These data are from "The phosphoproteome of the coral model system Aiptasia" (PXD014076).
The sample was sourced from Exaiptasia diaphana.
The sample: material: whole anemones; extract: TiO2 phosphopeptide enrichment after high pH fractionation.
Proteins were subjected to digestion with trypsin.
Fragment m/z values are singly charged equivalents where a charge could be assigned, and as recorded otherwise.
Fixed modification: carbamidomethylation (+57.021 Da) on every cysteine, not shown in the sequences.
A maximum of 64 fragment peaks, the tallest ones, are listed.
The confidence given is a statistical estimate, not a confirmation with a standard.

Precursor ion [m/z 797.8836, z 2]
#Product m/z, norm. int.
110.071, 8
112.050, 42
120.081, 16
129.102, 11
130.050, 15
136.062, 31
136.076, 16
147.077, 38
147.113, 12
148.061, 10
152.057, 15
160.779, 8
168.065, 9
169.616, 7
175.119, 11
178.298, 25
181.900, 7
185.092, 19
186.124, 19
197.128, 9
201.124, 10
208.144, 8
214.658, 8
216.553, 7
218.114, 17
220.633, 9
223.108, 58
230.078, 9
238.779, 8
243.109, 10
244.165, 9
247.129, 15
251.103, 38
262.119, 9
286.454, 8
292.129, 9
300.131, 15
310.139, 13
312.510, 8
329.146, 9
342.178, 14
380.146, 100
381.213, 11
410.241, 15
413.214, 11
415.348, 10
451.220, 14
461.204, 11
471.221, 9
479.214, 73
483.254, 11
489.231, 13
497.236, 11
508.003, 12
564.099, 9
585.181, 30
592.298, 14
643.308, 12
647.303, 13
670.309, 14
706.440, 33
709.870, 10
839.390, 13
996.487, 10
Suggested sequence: SYEVISVDNVQNVE (secure, 99%)
Mods: none
Formula: C68H107N17O27
Calculated monoisotopic mass: 1593.7522 Da
Error: +0.3 ppm
Explained intensity: 38%
From protein: Uncharacterized protein (A0A913XQA7)
Location: 265-278
Protein's organism: Exaiptasia diaphana
Precursor neutral mass: 1593.753 Da
Termini: one end was not made by the enzyme
Explained peaks: y1-H2O 130.050 | Y immonium 136.076 | y1 148.061 | a2 223.108 | y2 247.129 | b2 251.103 | int VDN 329.146 | int NVQ 342.178 | b3 380.146 | a4 451.220 | b4-H2O 461.204 | y4-H2O 471.221 | b4 479.214 | y4 489.231 | b5 592.298